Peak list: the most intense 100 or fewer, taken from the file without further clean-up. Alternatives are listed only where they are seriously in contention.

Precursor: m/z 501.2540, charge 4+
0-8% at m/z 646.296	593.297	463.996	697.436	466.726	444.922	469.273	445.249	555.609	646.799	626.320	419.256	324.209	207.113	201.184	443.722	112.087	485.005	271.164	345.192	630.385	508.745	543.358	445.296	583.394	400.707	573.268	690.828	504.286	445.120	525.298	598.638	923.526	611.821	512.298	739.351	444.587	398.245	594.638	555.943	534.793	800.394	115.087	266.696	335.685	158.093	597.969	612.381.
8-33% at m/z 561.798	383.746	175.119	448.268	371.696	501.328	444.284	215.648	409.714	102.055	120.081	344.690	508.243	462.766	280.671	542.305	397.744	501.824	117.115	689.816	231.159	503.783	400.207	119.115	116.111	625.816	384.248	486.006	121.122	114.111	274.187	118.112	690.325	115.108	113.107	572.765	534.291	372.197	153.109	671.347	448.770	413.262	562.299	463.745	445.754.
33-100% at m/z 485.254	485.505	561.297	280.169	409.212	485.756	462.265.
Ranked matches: {"(+304.21)-RVSFEM(+15.99)DEEERVR": "99%"}
Calculated monoisotopic mass: 2000.9892 Da; Bond coverage: 11 of 12; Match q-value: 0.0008; Protein: MICOS complex subunit Mic25 (Chchd6, D4A7N1); Residues: 11-23
Peak annotations:
- 102.055: immonium E
- 112.087: immonium R-NH3
- 113.107: reporter ion
- 114.111: reporter ion
- 115.108: reporter ion
- 116.111: reporter ion
- 117.115: reporter ion
- 118.112: reporter ion
- 119.115: reporter ion
- 121.122: reporter ion
- 158.093: y1-NH3
- 175.119: y1
- 215.648: y3²⁺
- 231.159: b1²⁺
- 271.164: y4-H2O²⁺
- 274.187: y2
- 280.169: y4²⁺
- 280.671: y4²⁺+i
- 324.209: b3²⁺
- 335.685: y5-H2O²⁺
- 344.690: y5²⁺
- 345.192: y5²⁺+i
- 397.744: b4²⁺
- 398.245: b4²⁺+i
- 400.207: y6-H2O²⁺
- 400.707: y6-H2O²⁺+i
- 409.212: y6²⁺
- 409.714: y6²⁺+i
- 413.262: y3-NH3
- 462.265: b5²⁺
- 462.766: b5²⁺+i
- 466.726: y7²⁺
- 485.254: precursor-CH4SO⁴⁺
- 485.505: precursor-CH4SO⁴⁺+i
- 485.756: precursor-CH4SO⁴⁺+2i
- 486.006: precursor-CH4SO⁴⁺+3i
- 542.305: y4-NH3
- 543.358: b2-NH3
- 593.297: b7²⁺
- 630.385: b3-NH3
- 671.347: y5-NH3
- 800.394: y6-NH3
- 923.526: b5

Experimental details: Origin (species): Rattus rattus. Digestion protease: trypsin. MS/MS on LTQ Orbitrap Velos, fragmentation by HCD.